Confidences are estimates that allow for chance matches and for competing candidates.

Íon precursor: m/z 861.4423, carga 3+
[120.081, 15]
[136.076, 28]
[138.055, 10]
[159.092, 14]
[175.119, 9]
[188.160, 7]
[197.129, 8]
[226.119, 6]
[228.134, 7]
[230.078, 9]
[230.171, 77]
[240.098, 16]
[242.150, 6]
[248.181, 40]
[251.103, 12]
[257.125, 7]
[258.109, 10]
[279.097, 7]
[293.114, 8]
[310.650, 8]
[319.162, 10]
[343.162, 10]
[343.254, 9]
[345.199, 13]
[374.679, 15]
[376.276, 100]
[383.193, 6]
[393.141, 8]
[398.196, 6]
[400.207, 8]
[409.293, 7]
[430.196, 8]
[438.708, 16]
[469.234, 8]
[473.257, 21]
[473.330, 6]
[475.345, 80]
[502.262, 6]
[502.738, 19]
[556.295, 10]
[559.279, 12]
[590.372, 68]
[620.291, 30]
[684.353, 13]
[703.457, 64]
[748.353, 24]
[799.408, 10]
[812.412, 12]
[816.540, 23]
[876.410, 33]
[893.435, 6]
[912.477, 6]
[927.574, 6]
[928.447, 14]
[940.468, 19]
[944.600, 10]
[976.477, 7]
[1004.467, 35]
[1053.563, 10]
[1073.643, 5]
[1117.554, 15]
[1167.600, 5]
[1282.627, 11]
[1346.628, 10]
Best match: (tmt)-DQM(ox)QQQLNDYEQLLDVK(tmt) - high, 99%
PTMs: a TMT 6/10/11-plex tag on the N-terminus, oxidation on M3 and a TMT 6/10/11-plex tag on K17
Precursor error: -1.9 ppm
Bonds covered: 15 of 16
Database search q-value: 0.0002
Source protein: Lamin-B1 (LMNB1, P20700)
Species: Homo sapiens
Observed mass: 2581.305 Da
Residues the ladder does not order: N8-D9
What each peak is:
136.076: imm Y
228.134: int(LN)
230.078: int(ND)
230.171: tag ion
240.098: int(EQ-H2O)
242.150: int(QL)
251.103: int(DY-CO)
257.125: int(QQ)
258.109: int(EQ)
279.097: int(DY)
293.114: int(YE)
343.162: int(LND)
345.199: b1
376.276: y1
393.141: int(NDY)
473.257: b2
475.345: y2
556.295: b3-CH4SO
590.372: y3
620.291: b3
684.353: b4-CH4SO
703.457: y4
748.353: b4
812.412: b5-CH4SO
816.540: y5
876.410: b5
927.574: y6-NH3
940.468: b6-CH4SO
944.600: y6
976.477: a6
1004.467: b6
1073.643: y7
1117.554: b7
1167.600: b8-CH4SO
1282.627: b9-CH4SO
1346.628: b9

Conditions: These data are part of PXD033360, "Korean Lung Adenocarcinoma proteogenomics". The sample originates from Homo sapiens. Sample details: material: lung tissue; clinical group: never-smoker lung adenocarcinoma without EGFR or ALK alteration; extract: tryptic peptides, high-pH reversed-phase fraction, global proteome; fraction: 19. Proteins were subjected to digestion with trypsin. Recorded with HCD fragmentation (instrument: Q Exactive).